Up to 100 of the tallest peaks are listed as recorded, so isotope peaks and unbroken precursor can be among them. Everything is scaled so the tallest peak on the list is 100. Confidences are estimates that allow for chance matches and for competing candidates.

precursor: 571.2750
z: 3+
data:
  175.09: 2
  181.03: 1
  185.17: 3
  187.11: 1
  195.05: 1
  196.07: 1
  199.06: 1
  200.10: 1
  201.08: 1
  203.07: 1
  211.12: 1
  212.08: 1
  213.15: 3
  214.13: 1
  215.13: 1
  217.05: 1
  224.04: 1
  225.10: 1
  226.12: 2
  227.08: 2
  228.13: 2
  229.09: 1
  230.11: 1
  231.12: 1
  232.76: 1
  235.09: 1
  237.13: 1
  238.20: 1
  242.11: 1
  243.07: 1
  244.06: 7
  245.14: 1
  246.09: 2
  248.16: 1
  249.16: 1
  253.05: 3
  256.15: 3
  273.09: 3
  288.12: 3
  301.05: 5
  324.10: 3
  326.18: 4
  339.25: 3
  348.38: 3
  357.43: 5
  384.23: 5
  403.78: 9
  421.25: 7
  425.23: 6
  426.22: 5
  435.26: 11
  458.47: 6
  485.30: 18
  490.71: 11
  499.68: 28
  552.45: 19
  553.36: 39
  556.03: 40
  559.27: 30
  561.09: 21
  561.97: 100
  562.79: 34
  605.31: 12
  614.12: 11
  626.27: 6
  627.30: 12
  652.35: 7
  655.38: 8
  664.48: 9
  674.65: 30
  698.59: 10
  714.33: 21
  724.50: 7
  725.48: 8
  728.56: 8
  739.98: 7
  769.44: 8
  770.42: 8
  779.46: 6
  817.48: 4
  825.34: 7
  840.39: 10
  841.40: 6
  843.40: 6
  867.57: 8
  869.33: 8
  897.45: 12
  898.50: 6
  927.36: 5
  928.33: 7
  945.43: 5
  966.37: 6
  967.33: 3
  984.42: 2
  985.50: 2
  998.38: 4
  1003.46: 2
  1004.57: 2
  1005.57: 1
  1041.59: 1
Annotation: y2 +TK[Label:13C(6)15N(2)] (256.15) | y3 +Q (384.23) | y4 +T (485.30) | y6 +AA (627.30) | y7 +S (714.33) | y8 +E (843.40) | b3 +SDK[Label:13C(6)15N(2)] (339.25) | b6 +GTE (626.27) | b8 +GW (869.33) | b8++ (435.26) | b9 +E (998.38) | b9++ (499.68) | b12++ +SAA (614.12) | b15++ +TQT (779.46) | y8-H2O (825.34) | b9-H2O++ (490.71) | b12-H2O++ (605.31)
Assignment: SDK[Label:13C(6)15N(2)]GTEGWESAATQTK[Label:13C(6)15N(2)] (near certain, 99%)
Formula: C58[13C]12H110N16[15N]4O29; Calculated monoisotopic mass: 1710.8032 Da; Precursor mass error: +0.0 ppm; Share of listed intensity explained: 23%; Bonds covered: 9 of 15; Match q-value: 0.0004; Species: Homo sapiens; Order not fixed by the main ion series: S1-K3, G4-E6, G7-W8

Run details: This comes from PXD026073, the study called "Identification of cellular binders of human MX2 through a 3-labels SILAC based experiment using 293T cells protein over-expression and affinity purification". The sample material stems from Homo sapiens. Experimental condition: strain: 293T; material: cell lysate; extract: streptavidin affinity purification. Proteins were digested with trypsin. For these measurements the instrument was LTQ Orbitrap Velos. MS2 resolution: low (0.5 m/z tolerance).